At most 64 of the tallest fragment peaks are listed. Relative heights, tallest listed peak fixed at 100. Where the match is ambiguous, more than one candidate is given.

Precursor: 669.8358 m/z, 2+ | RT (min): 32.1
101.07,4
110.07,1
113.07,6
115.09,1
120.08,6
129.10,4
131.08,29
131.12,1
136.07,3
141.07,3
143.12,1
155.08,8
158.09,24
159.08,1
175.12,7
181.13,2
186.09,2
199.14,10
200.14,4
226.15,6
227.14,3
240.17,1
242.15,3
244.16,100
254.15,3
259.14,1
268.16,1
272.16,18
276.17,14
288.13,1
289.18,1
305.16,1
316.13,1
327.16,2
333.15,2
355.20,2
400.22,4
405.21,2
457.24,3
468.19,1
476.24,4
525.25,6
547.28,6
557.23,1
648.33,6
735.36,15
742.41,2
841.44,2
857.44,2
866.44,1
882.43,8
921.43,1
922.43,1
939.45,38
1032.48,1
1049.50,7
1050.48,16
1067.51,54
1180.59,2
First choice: (cam)-TIQGFSTAAETR
Confidence: 0.80
Alternatives: something unlisted 0.20
Fragment annotation:
101.07,4 [imm(Q)]
110.07,1 [?]
113.07,6 [?]
115.09,1 [?]
120.08,6 [imm(F)]
129.10,4 [?]
131.08,29 [a1]
131.12,1 [?]
136.07,3 [?]
141.07,3 [?]
143.12,1 [?]
155.08,8 [?]
158.09,24 [y1-NH3]
159.08,1 [b1]
175.12,7 [y1]
181.13,2 [?]
186.09,2 [int(QG)]
199.14,10 [?]
200.14,4 [?]
226.15,6 [?]
227.14,3 [?]
240.17,1 [?]
242.15,3 [int(IQ)]
244.16,100 [a2]
254.15,3 [b2-H2O]
259.14,1 [y2-NH3]
268.16,1 [?]
272.16,18 [b2]
276.17,14 [y2]
288.13,1 [?]
289.18,1 [?]
305.16,1 [?]
316.13,1 [?]
327.16,2 [?]
333.15,2 [int(QGF)]
355.20,2 [?]
400.22,4 [b3]
405.21,2 [y3]
457.24,3 [b4]
468.19,1 [?]
476.24,4 [y4]
525.25,6 [y10-H2O^2+]
547.28,6 [y5]
557.23,1 [?]
648.33,6 [y6]
735.36,15 [y7]
742.41,2 [?]
841.44,2 [?]
857.44,2 [?]
866.44,1 [?]
882.43,8 [y8]
921.43,1 [y9-H2O]
922.43,1 [y9-NH3]
939.45,38 [y9]
1032.48,1 [?]
1049.50,7 [y10-H2O]
1050.48,16 [y10-NH3]
1067.51,54 [y10]
1180.59,2 [y11]

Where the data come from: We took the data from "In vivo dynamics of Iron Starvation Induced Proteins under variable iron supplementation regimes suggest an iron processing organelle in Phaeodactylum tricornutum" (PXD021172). Sample source (organism): Phaeodactylum tricornutum. Recorded for this sample: material: cells. Cleavage enzyme: trypsin. Analysis was carried out on Q Exactive Plus.